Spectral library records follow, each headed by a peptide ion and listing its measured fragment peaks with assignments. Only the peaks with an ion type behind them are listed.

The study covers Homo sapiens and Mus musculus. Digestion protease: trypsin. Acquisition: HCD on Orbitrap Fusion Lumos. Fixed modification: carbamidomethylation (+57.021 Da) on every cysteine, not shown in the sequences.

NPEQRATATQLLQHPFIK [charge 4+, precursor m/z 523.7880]
147.113 23 (y1)
195.076 12 (b2-NH3)
212.103 10 (b2)
260.197 13 (y2)
407.266 9 (y3)
408.909 8 (y10+++)
441.764 14 (y7++)
495.278 82 (y17++++)
495.529 100 (y17++++ M+1)
498.306 27 (y8++)
504.319 85 (y4)
553.825 23 (y9-NH3++)
562.335 12 (y9++)
584.670 19 (y15+++)
585.004 26 (y15+++ M+1)
612.860 24 (y10++)
627.684 23 (y16+++)
641.378 39 (y5)
648.377 15 (y11++)
660.035 19 (y17+++)
660.369 31 (y17+++ M+1)
752.413 18 (y6-NH3)
769.437 45 (y6)
882.521 41 (y7)
995.605 23 (y8)
Match probability: 0.99